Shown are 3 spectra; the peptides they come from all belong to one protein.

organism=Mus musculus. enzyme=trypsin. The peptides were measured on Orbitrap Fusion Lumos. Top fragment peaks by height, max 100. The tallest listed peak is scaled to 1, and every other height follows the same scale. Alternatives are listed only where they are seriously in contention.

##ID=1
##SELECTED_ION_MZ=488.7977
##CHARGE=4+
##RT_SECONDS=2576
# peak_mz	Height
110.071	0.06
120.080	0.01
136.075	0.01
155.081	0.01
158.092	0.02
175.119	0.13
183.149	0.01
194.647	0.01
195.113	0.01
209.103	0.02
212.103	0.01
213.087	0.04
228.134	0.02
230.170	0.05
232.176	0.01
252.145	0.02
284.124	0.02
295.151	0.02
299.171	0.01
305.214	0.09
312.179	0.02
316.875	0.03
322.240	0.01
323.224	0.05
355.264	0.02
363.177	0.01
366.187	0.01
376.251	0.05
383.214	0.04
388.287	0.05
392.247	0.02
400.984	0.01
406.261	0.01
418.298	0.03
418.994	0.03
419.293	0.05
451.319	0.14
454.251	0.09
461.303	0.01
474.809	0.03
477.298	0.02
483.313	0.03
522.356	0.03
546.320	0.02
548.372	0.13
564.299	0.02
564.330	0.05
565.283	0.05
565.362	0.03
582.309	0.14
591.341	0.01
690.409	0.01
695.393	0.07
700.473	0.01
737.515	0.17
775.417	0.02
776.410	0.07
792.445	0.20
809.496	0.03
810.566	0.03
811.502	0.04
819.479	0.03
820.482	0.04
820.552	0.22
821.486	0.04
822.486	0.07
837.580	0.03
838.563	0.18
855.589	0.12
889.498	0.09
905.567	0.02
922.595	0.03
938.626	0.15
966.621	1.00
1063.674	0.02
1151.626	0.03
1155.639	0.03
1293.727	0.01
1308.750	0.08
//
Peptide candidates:
1) [TMTpro]-K[TMTpro]TQPPPLQAAHR (0.99)
Marked peaks:
ion	m/z
immonium H	110.07
y1-NH3	158.09
y1	175.12
int PP	195.11
int AH	209.10
y2-NH3	295.15
whole tag	305.21
y2	312.18
y3-NH3	366.19
y3	383.21
y4	454.25
b3-H2O(2+)	474.81
y5-NH3	565.28
y5	582.31
y6	695.39
b1	737.52
y7-NH3	775.42
y7	792.45
a2	810.57
b2-H2O	820.55
b2	838.56
y8	889.50
a3	938.63
b3	966.62
b4	1063.67

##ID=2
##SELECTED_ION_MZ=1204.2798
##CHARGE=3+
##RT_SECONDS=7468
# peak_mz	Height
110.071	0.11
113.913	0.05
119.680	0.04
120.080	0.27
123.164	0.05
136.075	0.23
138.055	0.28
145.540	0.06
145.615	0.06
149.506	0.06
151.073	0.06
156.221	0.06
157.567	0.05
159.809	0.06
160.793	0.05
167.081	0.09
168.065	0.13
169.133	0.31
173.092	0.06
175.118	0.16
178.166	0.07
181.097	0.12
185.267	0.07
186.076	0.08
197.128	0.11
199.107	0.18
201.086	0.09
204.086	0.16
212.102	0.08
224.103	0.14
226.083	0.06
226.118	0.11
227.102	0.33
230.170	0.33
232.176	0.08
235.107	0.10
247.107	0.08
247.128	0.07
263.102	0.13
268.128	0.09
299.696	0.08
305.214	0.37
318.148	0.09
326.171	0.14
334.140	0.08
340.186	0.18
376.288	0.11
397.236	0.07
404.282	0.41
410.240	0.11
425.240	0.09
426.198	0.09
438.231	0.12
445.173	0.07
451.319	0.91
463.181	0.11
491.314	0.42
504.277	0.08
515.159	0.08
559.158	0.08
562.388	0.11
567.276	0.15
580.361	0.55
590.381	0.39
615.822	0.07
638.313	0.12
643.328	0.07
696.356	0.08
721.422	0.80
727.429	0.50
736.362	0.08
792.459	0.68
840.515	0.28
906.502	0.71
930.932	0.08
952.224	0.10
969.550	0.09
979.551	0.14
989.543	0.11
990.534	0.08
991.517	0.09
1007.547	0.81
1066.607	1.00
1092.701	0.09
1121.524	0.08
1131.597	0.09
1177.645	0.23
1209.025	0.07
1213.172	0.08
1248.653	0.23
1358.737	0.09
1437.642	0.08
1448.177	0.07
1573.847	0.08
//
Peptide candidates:
1) [TMTpro]-VSVMANTPSGPVEAFDFAEYQPELFEK[TMTpro] (0.99)
Marked peaks:
ion	m/z
immonium F	120.08
immonium Y	136.08
int PV-CO	169.13
int EA-CO	173.09
int TP-H2O	181.10
int PV	197.13
int TP	199.11
int EA	201.09
int QP	226.12
int PE	227.10
int FD-CO	235.11
int FD	263.10
whole tag	305.21
int SVM	318.15
int PVE	326.17
int AFD	334.14
int PEL	340.19
a1	376.29
b1	404.28
int PSGPV	438.23
y1	451.32
int EAFD	463.18
b2	491.31
a3	562.39
int PSGPVE	567.28
y2	580.36
b3	590.38
b4	721.42
y3	727.43
b5	792.46
y4	840.52
b6	906.50
y5	969.55
a7	979.55
b7-H2O	989.54
b7	1007.55
y6	1066.61
y7-NH3	1177.65
b10	1248.65

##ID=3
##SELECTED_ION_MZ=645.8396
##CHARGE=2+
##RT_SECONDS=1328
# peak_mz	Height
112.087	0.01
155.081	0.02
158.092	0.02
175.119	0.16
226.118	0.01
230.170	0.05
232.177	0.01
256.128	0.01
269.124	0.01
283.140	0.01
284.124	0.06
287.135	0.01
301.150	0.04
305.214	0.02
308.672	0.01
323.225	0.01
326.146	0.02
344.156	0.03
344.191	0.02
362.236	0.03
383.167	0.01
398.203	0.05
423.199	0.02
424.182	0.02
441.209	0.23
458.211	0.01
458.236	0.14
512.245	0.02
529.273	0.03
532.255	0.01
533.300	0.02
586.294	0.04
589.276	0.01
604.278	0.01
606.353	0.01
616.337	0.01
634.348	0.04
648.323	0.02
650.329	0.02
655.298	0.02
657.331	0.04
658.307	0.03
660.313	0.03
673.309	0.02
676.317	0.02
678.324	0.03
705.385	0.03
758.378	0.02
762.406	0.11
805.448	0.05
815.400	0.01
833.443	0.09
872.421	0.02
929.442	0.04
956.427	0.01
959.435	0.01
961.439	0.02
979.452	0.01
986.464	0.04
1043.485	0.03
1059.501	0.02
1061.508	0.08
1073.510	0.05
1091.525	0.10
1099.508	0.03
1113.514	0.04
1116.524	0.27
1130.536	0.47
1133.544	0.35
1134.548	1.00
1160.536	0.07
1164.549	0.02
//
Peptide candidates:
1) [TMTpro]-GGGGTAGAPGER (0.99)
Marked peaks:
ion	m/z
immonium R-NH3	112.09
y1-NH3	158.09
y1	175.12
int GAP	226.12
int GAPG	283.14
int PGE	284.12
y2-NH3	287.14
int TAGA	301.15
whole tag	305.21
y3-NH3	344.16
b1	362.24
y4-NH3	441.21
y4	458.24
y5-NH3	512.25
y5	529.27
b4	533.30
y6	586.29
a5	606.35
b5-H2O	616.34
b5	634.35
y7	657.33
b6	705.39
y8	758.38
b7	762.41
a8	805.45
y9	815.40
b8	833.44
y10	872.42
y11	929.44

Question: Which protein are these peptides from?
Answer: Collagen alpha-3(VI) chain (Col6a3, E9PWQ3).